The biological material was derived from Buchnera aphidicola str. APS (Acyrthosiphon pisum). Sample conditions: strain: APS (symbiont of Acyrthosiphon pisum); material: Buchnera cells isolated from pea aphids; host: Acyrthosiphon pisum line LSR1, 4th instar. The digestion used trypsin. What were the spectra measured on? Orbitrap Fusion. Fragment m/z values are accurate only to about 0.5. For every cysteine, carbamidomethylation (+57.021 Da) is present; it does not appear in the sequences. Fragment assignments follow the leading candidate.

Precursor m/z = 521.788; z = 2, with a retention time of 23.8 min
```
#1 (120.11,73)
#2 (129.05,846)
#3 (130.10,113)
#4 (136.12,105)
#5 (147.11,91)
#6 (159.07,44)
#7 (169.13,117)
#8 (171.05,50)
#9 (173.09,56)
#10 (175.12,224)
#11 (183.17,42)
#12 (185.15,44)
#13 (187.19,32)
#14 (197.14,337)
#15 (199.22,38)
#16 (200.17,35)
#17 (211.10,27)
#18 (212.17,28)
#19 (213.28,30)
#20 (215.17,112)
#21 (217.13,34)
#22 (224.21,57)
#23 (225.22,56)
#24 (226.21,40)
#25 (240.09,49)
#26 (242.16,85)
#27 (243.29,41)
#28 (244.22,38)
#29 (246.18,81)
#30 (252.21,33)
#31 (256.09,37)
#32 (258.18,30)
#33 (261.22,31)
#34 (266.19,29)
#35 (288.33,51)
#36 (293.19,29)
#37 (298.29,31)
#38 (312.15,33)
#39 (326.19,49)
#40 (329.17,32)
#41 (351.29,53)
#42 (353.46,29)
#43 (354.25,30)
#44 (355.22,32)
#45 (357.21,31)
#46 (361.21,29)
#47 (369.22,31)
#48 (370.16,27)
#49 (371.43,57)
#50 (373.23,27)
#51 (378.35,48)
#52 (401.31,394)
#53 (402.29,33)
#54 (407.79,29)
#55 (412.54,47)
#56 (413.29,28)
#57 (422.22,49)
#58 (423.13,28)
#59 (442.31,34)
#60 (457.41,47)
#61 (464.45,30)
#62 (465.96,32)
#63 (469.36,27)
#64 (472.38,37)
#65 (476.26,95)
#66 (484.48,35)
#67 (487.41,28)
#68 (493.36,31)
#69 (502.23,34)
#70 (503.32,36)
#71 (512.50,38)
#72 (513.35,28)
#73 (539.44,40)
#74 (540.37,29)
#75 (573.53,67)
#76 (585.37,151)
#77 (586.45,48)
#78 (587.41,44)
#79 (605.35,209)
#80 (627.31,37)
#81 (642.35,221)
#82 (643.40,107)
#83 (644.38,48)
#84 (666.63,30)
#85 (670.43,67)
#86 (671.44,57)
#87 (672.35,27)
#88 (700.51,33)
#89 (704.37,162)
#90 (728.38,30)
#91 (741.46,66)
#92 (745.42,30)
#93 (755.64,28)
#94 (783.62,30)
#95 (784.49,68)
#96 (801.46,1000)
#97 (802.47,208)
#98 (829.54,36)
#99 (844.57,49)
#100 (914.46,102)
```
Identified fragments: 159.07 -> immonium W | 175.12 -> y1 | 224.21 -> b2-H2O | 242.16 -> b2 | 401.31 -> y6^2 | 476.26 -> y3 | 605.35 -> y4 | 704.37 -> y5 | 801.46 -> y6 | 802.47 -> y6 13C | 914.46 -> y7
Top candidate: KLPVEWDR (prob. 0.99)
Calculated monoisotopic mass: 1041.5607 Da; Backbone bonds with an ion: 6 of 7; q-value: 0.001; Observed mass: 1041.561 Da; Residues whose order the peaks leave open: W6-D7